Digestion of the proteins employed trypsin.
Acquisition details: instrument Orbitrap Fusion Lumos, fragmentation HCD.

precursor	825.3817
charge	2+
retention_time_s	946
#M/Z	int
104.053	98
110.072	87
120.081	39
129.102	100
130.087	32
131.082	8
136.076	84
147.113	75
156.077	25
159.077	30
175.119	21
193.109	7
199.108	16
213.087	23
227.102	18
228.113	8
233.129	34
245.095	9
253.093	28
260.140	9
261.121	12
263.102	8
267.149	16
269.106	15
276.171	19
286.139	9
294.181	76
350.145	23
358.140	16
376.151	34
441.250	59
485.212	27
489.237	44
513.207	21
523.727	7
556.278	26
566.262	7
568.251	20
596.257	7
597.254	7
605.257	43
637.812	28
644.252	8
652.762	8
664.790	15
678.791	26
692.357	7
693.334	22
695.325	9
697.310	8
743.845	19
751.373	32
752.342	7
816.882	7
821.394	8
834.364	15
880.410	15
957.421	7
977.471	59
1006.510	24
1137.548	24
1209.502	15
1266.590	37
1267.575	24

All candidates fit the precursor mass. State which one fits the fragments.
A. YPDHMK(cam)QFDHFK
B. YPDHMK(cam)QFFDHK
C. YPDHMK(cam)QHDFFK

C, sequence YPDHMK(cam)QHDFFK.

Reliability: very likely
What each peak is: {"104.053": "immonium M", "110.072": "immonium H", "120.081": "immonium F", "129.102": "y1-H2O", "130.087": "y1-NH3", "136.076": "immonium Y", "147.113": "y1", "213.087": "int PD", "233.129": "a2", "253.093": "int DH", "261.121": "b2", "263.102": "int DF", "269.106": "int HM", "276.171": "y2-H2O", "294.181": "y2", "350.145": "int PDH", "358.140": "b3-H2O", "376.151": "b3", "441.250": "y3", "485.212": "a4", "513.207": "b4", "556.278": "y4", "596.257": "b9-H2O++", "605.257": "b9++", "637.812": "y9++", "644.252": "b5", "678.791": "b10++", "693.334": "y5", "695.325": "y10++", "743.845": "y11++", "821.394": "y6", "957.421": "b7", "1006.510": "y7", "1137.548": "y8", "1209.502": "b9"}